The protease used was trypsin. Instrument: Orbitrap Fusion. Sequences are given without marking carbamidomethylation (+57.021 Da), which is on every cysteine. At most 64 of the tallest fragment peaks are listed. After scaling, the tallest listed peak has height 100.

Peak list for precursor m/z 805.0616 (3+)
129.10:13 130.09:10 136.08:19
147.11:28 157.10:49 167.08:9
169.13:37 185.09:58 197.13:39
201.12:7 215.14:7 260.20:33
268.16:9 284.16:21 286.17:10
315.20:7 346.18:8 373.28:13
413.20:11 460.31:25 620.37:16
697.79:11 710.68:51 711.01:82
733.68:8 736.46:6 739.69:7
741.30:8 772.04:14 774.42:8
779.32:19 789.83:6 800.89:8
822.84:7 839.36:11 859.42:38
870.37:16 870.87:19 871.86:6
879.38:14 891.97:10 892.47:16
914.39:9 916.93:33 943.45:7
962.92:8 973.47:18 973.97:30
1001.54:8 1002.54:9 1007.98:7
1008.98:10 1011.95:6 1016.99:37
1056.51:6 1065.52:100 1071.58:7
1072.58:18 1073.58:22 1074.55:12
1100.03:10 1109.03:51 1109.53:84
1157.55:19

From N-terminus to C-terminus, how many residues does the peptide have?
The peptide is 21 residues long.

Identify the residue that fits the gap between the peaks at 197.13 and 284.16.
A residue mass of 87.03, that of serine (S), matches the observed gap of 87.03.

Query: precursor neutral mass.
2412.163 Da = 3 × (m/z − 1.00728).

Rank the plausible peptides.
VPSPSLDSYSRDDEEYISLLK [firm]

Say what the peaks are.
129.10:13[y1-H2O] 130.09:10[y1-NH3] 136.08:19[imm(Y)]
147.11:28[y1] 157.10:49[int PS-CO] 167.08:9[int PS-H2O]
169.13:37[a2] 185.09:58[int PS] 197.13:39[b2]
201.12:7[int SL] 215.14:7[n/a] 260.20:33[y2]
268.16:9[n/a] 284.16:21[b3] 286.17:10[n/a]
315.20:7[n/a] 346.18:8[n/a] 373.28:13[y3]
413.20:11[int PSLD] 460.31:25[y4] 620.37:16[n/a]
697.79:11[n/a] 710.68:51[y18³⁺] 711.01:82[y18³⁺ 13C]
733.68:8[n/a] 736.46:6[y6] 739.69:7[y19³⁺]
741.30:8[n/a] 772.04:14[y20³⁺] 774.42:8[n/a]
779.32:19[n/a] 789.83:6[n/a] 800.89:8[n/a]
822.84:7[n/a] 839.36:11[b15²⁺] 859.42:38[y14²⁺]
870.37:16[n/a] 870.87:19[n/a] 871.86:6[n/a]
879.38:14[n/a] 891.97:10[n/a] 892.47:16[n/a]
914.39:9[n/a] 916.93:33[y15²⁺] 943.45:7[n/a]
962.92:8[n/a] 973.47:18[y16²⁺] 973.97:30[y16²⁺ 13C]
1001.54:8[n/a] 1002.54:9[n/a] 1007.98:7[y17-H2O²⁺]
1008.98:10[n/a] 1011.95:6[b18-H2O²⁺] 1016.99:37[y17²⁺]
1056.51:6[y18-H2O²⁺] 1065.52:100[y18²⁺] 1071.58:7[n/a]
1072.58:18[n/a] 1073.58:22[n/a] 1074.55:12[n/a]
1100.03:10[y19-H2O²⁺] 1109.03:51[y19²⁺] 1109.53:84[y19²⁺ 13C]
1157.55:19[y20²⁺]